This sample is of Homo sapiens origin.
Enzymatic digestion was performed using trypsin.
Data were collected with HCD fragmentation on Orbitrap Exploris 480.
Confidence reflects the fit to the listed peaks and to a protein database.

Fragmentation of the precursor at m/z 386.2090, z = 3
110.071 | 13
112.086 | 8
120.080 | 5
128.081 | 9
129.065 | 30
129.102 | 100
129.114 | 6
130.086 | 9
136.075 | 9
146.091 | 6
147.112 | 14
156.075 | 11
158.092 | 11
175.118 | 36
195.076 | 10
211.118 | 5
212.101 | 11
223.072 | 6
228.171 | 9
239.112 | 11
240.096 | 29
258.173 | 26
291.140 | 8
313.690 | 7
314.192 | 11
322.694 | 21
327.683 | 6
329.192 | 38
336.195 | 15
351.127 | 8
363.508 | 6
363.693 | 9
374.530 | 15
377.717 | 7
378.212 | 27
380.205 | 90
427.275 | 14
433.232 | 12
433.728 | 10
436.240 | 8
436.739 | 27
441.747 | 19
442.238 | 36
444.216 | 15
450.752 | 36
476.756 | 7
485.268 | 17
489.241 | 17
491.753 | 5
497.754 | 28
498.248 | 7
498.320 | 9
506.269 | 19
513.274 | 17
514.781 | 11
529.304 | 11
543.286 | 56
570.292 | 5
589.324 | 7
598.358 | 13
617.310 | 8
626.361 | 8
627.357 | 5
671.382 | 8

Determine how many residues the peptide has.
Its length is 9 residues.

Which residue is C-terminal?
The residue is arginine (R).

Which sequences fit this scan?
QQQQEALRR (near certain, 99%)

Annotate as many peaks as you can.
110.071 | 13 n/a
112.086 | 8 immonium R-NH3
120.080 | 5 n/a
128.081 | 9 n/a
129.065 | 30 n/a
129.102 | 100 n/a
129.114 | 6 immonium R
130.086 | 9 n/a
136.075 | 9 n/a
146.091 | 6 n/a
147.112 | 14 n/a
156.075 | 11 n/a
158.092 | 11 y1-NH3
175.118 | 36 y1
195.076 | 10 n/a
211.118 | 5 n/a
212.101 | 11 n/a
223.072 | 6 n/a
228.171 | 9 n/a
239.112 | 11 b2-H2O
240.096 | 29 b2-NH3
258.173 | 26 y4²⁺
291.140 | 8 n/a
313.690 | 7 y5-H2O²⁺
314.192 | 11 y2-NH3
322.694 | 21 y5²⁺
327.683 | 6 n/a
329.192 | 38 n/a
336.195 | 15 n/a
351.127 | 8 n/a
363.508 | 6 n/a
363.693 | 9 n/a
374.530 | 15 n/a
377.717 | 7 y6-H2O²⁺
378.212 | 27 y6-NH3²⁺
380.205 | 90 precursor-H2O³⁺
427.275 | 14 y3-NH3
433.232 | 12 n/a
433.728 | 10 n/a
436.240 | 8 n/a
436.739 | 27 n/a
441.747 | 19 y7-H2O²⁺
442.238 | 36 y7-NH3²⁺
444.216 | 15 n/a
450.752 | 36 y7²⁺
476.756 | 7 n/a
485.268 | 17 n/a
489.241 | 17 n/a
491.753 | 5 b8²⁺
497.754 | 28 n/a
498.248 | 7 n/a
498.320 | 9 n/a
506.269 | 19 y8-NH3²⁺
513.274 | 17 n/a
514.781 | 11 y8²⁺
529.304 | 11 n/a
543.286 | 56 n/a
570.292 | 5 n/a
589.324 | 7 n/a
598.358 | 13 n/a
617.310 | 8 n/a
626.361 | 8 n/a
627.357 | 5 y5-NH3
671.382 | 8 n/a
Probable second peptide in the scan: VKVDGPR (2+), giving b2 228.171, y3 329.192, y4 444.216, y5 543.286, y6 671.382